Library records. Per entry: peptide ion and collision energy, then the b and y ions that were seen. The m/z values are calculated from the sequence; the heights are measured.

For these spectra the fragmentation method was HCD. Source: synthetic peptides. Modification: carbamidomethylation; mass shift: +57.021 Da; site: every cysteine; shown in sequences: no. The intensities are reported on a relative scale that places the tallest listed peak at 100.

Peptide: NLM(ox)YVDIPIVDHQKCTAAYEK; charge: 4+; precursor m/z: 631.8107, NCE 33
147.113;21 <y1>
228.134;13 <b2>
276.155;9 <y2>
375.170;31 <b3>
439.219;13 <y3>
510.256;13 <y4>
538.233;12 <b4>
553.943;31 <y14³⁺>
581.293;4 <y5>
618.296;20 <y10²⁺>
637.301;13 <b5>
675.809;16 <y11²⁺>
682.341;8 <y6>
725.343;41 <y12²⁺>
752.328;19 <b6>
766.370;3 <y19³⁺>
781.885;29 <y13²⁺>
830.412;100 <y14²⁺>
841.932;4 <b14²⁺>
842.371;12 <y7>
865.412;4 <b7>
886.954;9 <y15²⁺>
944.467;18 <y16²⁺>
970.466;7 <y8>
994.001;4 <y17²⁺>
1098.525;8 <y9>
1235.584;9 <y10>
1350.611;4 <y11>

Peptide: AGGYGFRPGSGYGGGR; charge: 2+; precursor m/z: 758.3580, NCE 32
129.066;3 <b2>
175.119;31 <y1>
186.087;6 <b3>
289.162;2 <y3>
346.183;6 <y4>
349.151;3 <b4>
404.191;4 <y9²⁺>
406.172;4 <b5>
482.241;4 <y10²⁺>
509.247;4 <y5>
553.241;6 <b6>
555.776;2 <y11²⁺>
566.268;5 <y6>
584.286;5 <y12²⁺>
653.300;4 <y7>
665.818;2 <y13²⁺>
671.302;2 <b15²⁺>
694.329;5 <y14²⁺>
709.342;29 <b7>
710.322;10 <y8>
722.839;4 <y15²⁺>
807.374;100 <y9>
863.416;1 <b9>
950.448;4 <b10>
1007.469;4 <b11>
1170.533;5 <b12>
1227.554;6 <b13>
1284.576;5 <b14>
1341.597;11 <b15>

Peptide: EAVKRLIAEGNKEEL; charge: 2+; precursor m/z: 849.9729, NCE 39
132.102;25 <y1>
201.087;93 <b2>
405.763;6 <b7²⁺>
428.250;5 <b4>
505.803;6 <b9²⁺>
518.282;21 <y4>
534.314;6 <b10²⁺>
584.352;60 <b5>
591.336;14 <b11²⁺>
655.383;26 <b12²⁺>
689.346;5 <y6>
697.436;41 <b6>
719.904;50 <b13²⁺>
784.426;30 <b14²⁺>
810.520;65 <b7>
881.557;55 <b8>
889.426;7 <y8>
1010.599;81 <b9>
1067.621;46 <b10>
1181.664;100 <b11>
1271.695;6 <y11>
1309.759;26 <b12>
1399.790;5 <y12>

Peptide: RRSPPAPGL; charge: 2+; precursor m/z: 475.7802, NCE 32
132.102;3 <y1>
189.123;3 <y2>
286.176;100 <y3>
297.677;8 <b5²⁺>
313.210;5 <b2>
333.196;26 <b6²⁺>
357.213;3 <y4>
381.722;11 <b7²⁺>
400.242;4 <b3>
410.233;12 <b8²⁺>
454.266;4 <y5>
551.319;54 <y6>
665.384;20 <b6>
794.452;2 <y8>

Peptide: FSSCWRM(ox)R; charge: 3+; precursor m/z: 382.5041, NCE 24
175.119;3 <y1>
235.108;3 <b2>
412.679;2 <b6²⁺>
456.202;37 <y6²⁺>
499.718;100 <y7²⁺>

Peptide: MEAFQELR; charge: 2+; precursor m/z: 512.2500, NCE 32
175.119;15 <y1>
261.090;48 <b2>
288.203;10 <y2>
332.127;19 <b3>
346.690;3 <y5²⁺>
417.246;14 <y3>
545.304;28 <y4>
692.373;36 <y5>
763.410;100 <y6>
892.452;35 <y7>

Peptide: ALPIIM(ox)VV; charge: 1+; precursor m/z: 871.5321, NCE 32
185.128;10 <b2>
282.181;56 <b3>
364.190;34 <y3>
395.265;66 <b4>
477.274;27 <y4>
508.349;24 <b5>
655.385;36 <b6>
687.411;100 <y6>
754.453;14 <b7>

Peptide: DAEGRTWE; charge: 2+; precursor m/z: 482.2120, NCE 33
148.060;42 <y1>
187.071;69 <b2>
316.114;4 <b3>
334.140;7 <y2>
389.180;1 <y6²⁺>
435.187;2 <y3>
529.237;6 <b5>
591.289;4 <y4>
630.284;19 <b6>
648.310;100 <y5>
777.353;100 <y6>
816.363;6 <b7>
848.390;3 <y7>

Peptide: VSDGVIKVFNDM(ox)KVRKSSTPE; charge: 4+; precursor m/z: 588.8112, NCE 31
148.060;5 <y1>
187.108;15 <b2>
245.113;42 <y2>
302.135;1 <b3>
346.161;2 <y3>
359.156;7 <b4>
458.225;1 <b5>
516.296;1 <y9²⁺>
589.814;8 <y10²⁺>
594.645;3 <y15³⁺>
632.340;6 <y16³⁺>
665.363;3 <y17³⁺>
684.370;18 <y18³⁺>
699.404;2 <b7>
703.377;7 <b19³⁺>
704.348;5 <y12²⁺>
722.712;47 <y19³⁺>
725.374;2 <b13²⁺>
751.723;100 <y20³⁺>
777.883;9 <y13²⁺>
827.417;11 <y14²⁺>
891.464;10 <y15²⁺>
948.006;6 <y16²⁺>

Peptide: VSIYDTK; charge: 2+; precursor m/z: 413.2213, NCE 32
147.113;15 <y1>
187.108;27 <b2>
248.160;100 <y2>
363.187;34 <y3>
526.251;63 <y4>
639.335;43 <y5>
726.367;94 <y6>

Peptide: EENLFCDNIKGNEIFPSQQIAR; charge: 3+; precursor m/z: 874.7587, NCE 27
175.119;2 <y1>
246.156;3 <y2>
259.092;6 <b2>
359.240;2 <y3>
373.135;17 <b3>
400.225;29 <y7²⁺>
473.759;19 <y8²⁺>
486.219;10 <b4>
487.299;2 <y4>
615.357;1 <y5>
633.288;5 <b5>
702.389;7 <y6>
717.820;1 <b12²⁺>
744.402;8 <y13²⁺>
782.341;11 <b13²⁺>
793.319;1 <b6>
799.442;100 <y7>
800.944;3 <y14²⁺>
838.883;4 <b14²⁺>
857.965;4 <y15²⁺>
912.417;2 <b15²⁺>
915.479;8 <y16²⁺>
946.510;50 <y8>
995.494;37 <y17²⁺>
1059.595;11 <y9>
1069.028;48 <y18²⁺>
1125.570;9 <y19²⁺>
1135.472;4 <b9>
1182.592;10 <y20²⁺>
1188.637;3 <y10>
1302.680;1 <y11>
1359.702;7 <y12>
1487.797;2 <y13>
1563.674;2 <b13>
1676.758;1 <b14>